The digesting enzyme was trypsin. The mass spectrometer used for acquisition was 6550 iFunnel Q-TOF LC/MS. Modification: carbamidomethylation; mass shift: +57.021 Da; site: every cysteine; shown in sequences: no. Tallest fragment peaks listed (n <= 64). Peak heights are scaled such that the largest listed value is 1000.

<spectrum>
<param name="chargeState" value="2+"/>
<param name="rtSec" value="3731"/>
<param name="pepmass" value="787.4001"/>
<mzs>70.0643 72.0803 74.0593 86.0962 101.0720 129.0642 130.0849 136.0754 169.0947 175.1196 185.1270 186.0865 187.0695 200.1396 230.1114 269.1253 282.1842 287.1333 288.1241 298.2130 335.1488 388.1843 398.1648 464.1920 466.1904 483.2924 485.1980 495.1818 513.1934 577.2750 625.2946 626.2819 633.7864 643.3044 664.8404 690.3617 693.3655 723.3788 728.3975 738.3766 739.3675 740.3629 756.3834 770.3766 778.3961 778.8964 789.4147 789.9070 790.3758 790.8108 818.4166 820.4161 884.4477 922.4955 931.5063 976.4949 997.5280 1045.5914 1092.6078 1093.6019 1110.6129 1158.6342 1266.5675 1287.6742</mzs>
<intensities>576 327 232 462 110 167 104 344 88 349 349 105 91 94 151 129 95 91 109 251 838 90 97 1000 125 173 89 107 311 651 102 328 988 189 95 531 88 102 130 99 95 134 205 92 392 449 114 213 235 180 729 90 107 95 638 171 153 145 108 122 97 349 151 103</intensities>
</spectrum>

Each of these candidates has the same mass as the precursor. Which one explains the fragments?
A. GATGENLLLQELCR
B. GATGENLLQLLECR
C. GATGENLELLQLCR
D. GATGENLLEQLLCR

Which one? B, GATGENLLQLLECR.

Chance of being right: 99%
Fragment matches: y1 +R at 175.1196, y2 +C at 335.1488, y3 +E at 464.1920, y4 +L at 577.2750, y5 +L at 690.3617, y6 +Q at 818.4166, y7 +L at 931.5063, y9 +NL at 1158.6342, y10 +E at 1287.6742, y12 2+ +TG at 723.3788, b2 +GA at 129.0642, b3 +T at 230.1114, b4 +G at 287.1333, b7 +ENL at 643.3044, b8 +L at 756.3834, b9 +Q at 884.4477, b10 +L at 997.5280, b11 +L at 1110.6129, b4-H2O at 269.1253, b5-H2O at 398.1648, b6-NH3 at 513.1934, b7-H2O at 625.2946, b7-NH3 at 626.2819, b8-H2O at 738.3766, b8-NH3 at 739.3675, b11-H2O at 1092.6078, b11-NH3 at 1093.6019, a2 at 101.0720, a8 at 728.3975, prec-H2O 2+ at 778.3961, prec-NH3 2+ at 778.8964, int(GE) at 187.0695, imm T at 74.0593, imm L/I at 86.0962